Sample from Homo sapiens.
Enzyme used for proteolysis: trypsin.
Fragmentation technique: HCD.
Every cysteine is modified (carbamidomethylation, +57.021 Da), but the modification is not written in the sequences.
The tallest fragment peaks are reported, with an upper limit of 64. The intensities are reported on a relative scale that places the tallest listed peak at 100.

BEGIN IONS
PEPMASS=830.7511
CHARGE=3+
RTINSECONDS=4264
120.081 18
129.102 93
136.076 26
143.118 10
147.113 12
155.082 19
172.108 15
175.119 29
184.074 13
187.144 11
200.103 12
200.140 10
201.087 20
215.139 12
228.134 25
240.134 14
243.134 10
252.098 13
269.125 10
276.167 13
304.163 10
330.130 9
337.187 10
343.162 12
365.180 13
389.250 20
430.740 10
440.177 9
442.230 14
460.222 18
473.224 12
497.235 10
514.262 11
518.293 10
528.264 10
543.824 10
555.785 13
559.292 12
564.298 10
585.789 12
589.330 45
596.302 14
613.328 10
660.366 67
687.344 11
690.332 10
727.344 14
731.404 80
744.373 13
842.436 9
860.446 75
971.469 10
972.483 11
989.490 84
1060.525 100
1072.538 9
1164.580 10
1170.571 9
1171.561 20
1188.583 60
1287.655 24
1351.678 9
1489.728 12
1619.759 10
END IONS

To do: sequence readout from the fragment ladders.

The precursor m/z of 830.7511 at charge 3+ translates to a neutral mass of 2489.231 Da.

We read the y series from the C-terminus, starting from water plus a proton (19.018):
y1 175.119: +156.101 = R
y2 276.167: +101.048 = T
y3 389.250: +113.083 = L/I
y4 518.293: +129.043 = E
y5 589.330: +71.037 = A
y6 660.366: +71.036 = A
y7 731.404: +71.038 = A
y8 860.446: +129.042 = E
y9 989.490: +129.044 = E
y10 1060.525: +71.035 = A
y11 1188.583: +128.058 = Q
y12 1287.655: +99.072 = V
y14 1489.728: +202.073 = maybe A + M, or D + S; order not shown
Last y ion to whole peptide (MH+): 1000.51 = a gap, left open

The b ions, taken from the N-terminus, build up from a proton (1.007):
b1 172.108: +171.101 = K with the terminal +43.01
b 514.262: +342.154 = a gap, left open
b 613.328: +99.066 = V
b 744.373: +131.045 = M
b 1072.538: +328.165 = a gap, left open

Between the cleavages of b 744.373 and y 1489.728, by the precursor mass: 257.15 = maybe E + K, or R + T; order not shown
Between the cleavages of b 1072.538 and y 1489.728, by the precursor mass: 71.02 = A
Between the cleavages of b 1072.538 and y 1287.655, by the precursor mass: 131.05 = M

So far the sequence reads [Carbamyl]-K<342.154>VM<257.15>AMVQAEEAAAELTR, with masses in place of the unread parts. Mass does not tell L from I, so L stands for either.

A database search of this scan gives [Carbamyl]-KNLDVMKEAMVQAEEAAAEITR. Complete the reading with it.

NLD weighs 342.154, for the gap of 342.154.
KE weighs 257.138, for the gap of 257.15.
The peptide's calculated mass is 2489.225 Da.

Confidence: 99%
Peak assignments:
172.11	b1
175.12	y1
187.14	internal-IT-CO
200.10	internal-QA
200.14	internal-NL-CO
201.09	internal-EA
215.14	internal-IT
228.13	internal-NL
243.13	internal-EI
269.13	b2-NH3
276.17	y2
330.13	internal-AEE
343.16	internal-NLD
389.25	y3
442.23	internal-NLDV
460.22	internal-MKEA
497.24	b4-NH3
514.26	b4
518.29	y4
528.26	b9-NH3 2+
585.79	y11-H2O 2+
589.33	y5
596.30	b5-NH3
613.33	b5
660.37	y6
727.34	b6-NH3
731.40	y7
744.37	b6
842.44	y8-H2O
860.45	y8
971.47	y9-H2O
989.49	y9
1060.53	y10
1072.54	b9
1170.57	y11-H2O
1171.56	y11-NH3
1188.58	y11
1287.66	y12
1489.73	y14